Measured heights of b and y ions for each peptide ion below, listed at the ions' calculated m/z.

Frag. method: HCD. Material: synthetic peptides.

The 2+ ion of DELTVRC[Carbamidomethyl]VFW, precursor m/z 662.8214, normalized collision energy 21
205.097	777	y1
245.077	294	b2
352.166	999	y2
358.161	147	b3
437.708	34	b7++
451.234	14	y3
459.209	115	b4
484.245	9	y7++
487.242	154	b8++
540.787	125	y8++
558.277	21	b5
560.776	200	b9++
605.308	6	y9++
611.265	36	y4
714.378	67	b6
767.366	203	y5
866.434	156	y6
874.409	54	b7
967.482	281	y7
973.477	905	b8
1080.566	92	y8
1120.546	726	b9

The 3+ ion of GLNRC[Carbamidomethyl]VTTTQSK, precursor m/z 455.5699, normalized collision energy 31
147.113	508	y1
171.113	260	b2
234.145	171	y2
333.177	54	y6++
362.203	90	y3
401.205	130	b7++
441.257	133	b4
462.726	65	y8++
463.251	426	y4
502.253	210	b9++
540.777	78	y9++
564.299	494	y5
597.798	999	y10++
665.346	880	y6
700.356	197	b6
764.415	42	y7

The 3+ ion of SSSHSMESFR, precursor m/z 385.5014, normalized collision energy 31
175.071	129	b2
175.119	395	y1
322.187	172	y2
399.162	105	b4
409.219	563	y3
447.200	561	y7++
486.194	120	b5
490.716	209	y8++
534.232	251	y9++
538.262	428	y4
669.302	358	y5
756.334	999	y6
893.393	66	y7

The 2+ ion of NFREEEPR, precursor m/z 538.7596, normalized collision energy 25
175.119	24	y1
262.119	5	b2
272.172	999	y2
401.214	54	y3
408.204	14	y6++
418.220	13	b3
451.704	7	b7++
481.738	12	y7++
530.257	397	y4
547.262	33	b4
659.299	16	y5
676.305	69	b5
805.348	827	b6
902.400	8	b7

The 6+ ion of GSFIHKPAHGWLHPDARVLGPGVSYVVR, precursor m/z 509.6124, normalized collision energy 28
145.061	53	b2
175.119	348	y1
187.132	27	y3++
268.663	32	y4++
274.187	467	y2
292.129	56	b3
312.179	35	y5++
373.256	999	y3
488.262	96	b9++
528.967	80	y15+++
536.319	505	y4
542.272	93	b5
609.812	81	b11++
623.351	462	y5
636.664	42	b17+++
651.388	71	y12++
666.354	92	b12++
670.367	136	b6
686.907	48	y13++
693.381	37	y19+++
707.382	129	b19+++
726.389	149	b20+++
734.883	184	b13++
744.420	49	y14++
758.740	72	b21+++
777.747	503	b22+++
779.441	78	y7
783.410	53	b14++
792.946	110	y15++
795.098	75	y22+++
810.770	98	b23+++
839.780	53	b24+++
840.923	48	b15++

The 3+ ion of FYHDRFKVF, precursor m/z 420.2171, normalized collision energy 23
166.086	129	y1
265.155	30	y2
311.139	50	b2
348.713	21	y5++
360.167	12	b5++
406.227	75	y6++
448.198	27	b3
474.756	999	y7++
497.748	102	b7++
547.283	160	b8++
556.288	743	y8++
563.225	15	b4
811.446	27	y6

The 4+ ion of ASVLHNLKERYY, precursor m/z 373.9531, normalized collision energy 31
159.076	34	b2
182.081	999	y1
345.145	15	y2
374.861	38	y8+++
379.695	22	y5++
412.556	57	y9+++
432.259	16	b8++
445.579	17	y10+++
474.589	12	y11+++
493.259	93	y7++
501.246	73	y3
561.788	647	y8++
618.330	441	y9++
630.288	182	y4
667.864	20	y10++
758.383	143	y5
871.467	124	y6
985.510	331	y7
1122.569	10	y8

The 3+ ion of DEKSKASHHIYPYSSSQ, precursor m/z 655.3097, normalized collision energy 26
147.076	999	y1
234.108	547	y2
245.077	19	b2
321.140	86	y3
373.172	16	b3
408.173	52	y4
460.204	20	b4
510.746	64	b9++
567.289	163	b10++
588.299	10	b5
648.820	523	b11++
668.289	86	y6
697.347	100	b12++
778.878	441	b13++
796.379	14	y14++
822.394	333	b14++
831.352	29	y7
865.910	382	b15++
883.427	34	b8
909.426	523	b16++
1020.486	18	b9
1133.570	66	b10
1296.633	75	b11

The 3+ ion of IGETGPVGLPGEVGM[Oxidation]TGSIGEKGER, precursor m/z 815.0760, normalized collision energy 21
171.113	95	b2
175.119	17	y1
300.155	176	b3
338.175	14	y6++
361.183	19	y3
401.203	226	b4
438.233	21	y8++
458.225	303	b5
466.743	13	y9++
489.278	19	y4
517.267	13	y10++
555.277	16	b6
590.785	12	y11++
618.321	9	y5
619.296	43	y12++
654.346	188	b7
668.830	45	y13++
675.342	43	y6
711.367	60	b8
733.351	9	y14++
761.862	24	y15++
788.426	35	y7
810.388	999	y16++
824.451	222	b9
866.930	109	y17++
875.458	8	y8
895.441	472	y18++
932.480	18	y9
944.975	36	y19++
993.502	531	y20++
1022.012	329	y21++
1033.527	10	y10
1072.536	154	y22++
1107.568	14	b12
1137.057	19	y23++
1165.568	51	y24++
1206.636	10	b13
1237.584	13	y12

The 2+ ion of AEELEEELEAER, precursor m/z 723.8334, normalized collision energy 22
175.119	151	y1
201.087	592	b2
304.162	170	y2
330.130	698	b3
375.199	431	y3
438.209	6	y7++
443.214	381	b4
502.730	21	y8++
504.241	470	y4
559.272	36	y9++
572.256	327	b5
617.325	395	y5
623.794	320	y10++
688.315	52	y11++
701.299	199	b6
746.368	480	y6
830.341	226	b7
875.411	849	y7
943.425	199	b8
1004.453	999	y8
1072.468	148	b9
1117.537	448	y9
1143.505	66	b10
1246.580	269	y10
1272.548	50	b11

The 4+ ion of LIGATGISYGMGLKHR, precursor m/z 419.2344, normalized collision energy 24
175.119	51	y1
204.131	4	y5+++
227.175	38	b2
284.197	16	b3
305.693	24	y5++
312.178	51	y2
321.173	21	y8+++
350.183	52	y9+++
371.213	36	y6++
387.878	10	y10+++
399.724	376	y7++
440.273	45	y3
481.255	274	y8++
513.303	166	b6
524.771	999	y9++
553.357	18	y4
581.313	37	y10++
609.824	72	y11++
610.378	74	y5
626.387	18	b7
660.348	42	y12++
724.377	31	y14++
798.440	105	y7

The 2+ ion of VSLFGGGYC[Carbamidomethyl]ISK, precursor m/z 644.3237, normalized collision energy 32
147.113	44	y1
187.108	175	b2
234.145	108	y2
300.192	86	b3
347.229	56	y3
364.176	3	y6++
392.687	4	y7++
421.197	4	y8++
447.260	12	b4
494.731	87	y9++
504.282	4	b5
507.260	111	y4
670.323	38	y5
727.344	104	y6
784.366	210	y7
841.387	999	y8
988.456	684	y9
1101.540	119	y10
1188.572	114	y11

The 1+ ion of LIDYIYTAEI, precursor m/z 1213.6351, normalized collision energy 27
227.175	82	b2
261.145	25	y2
332.182	48	y3
342.202	371	b3
433.229	28	y4
505.266	999	b4
596.293	131	y5
618.350	375	b5
781.413	140	b6
882.461	117	b7
953.498	82	b8
1082.540	81	b9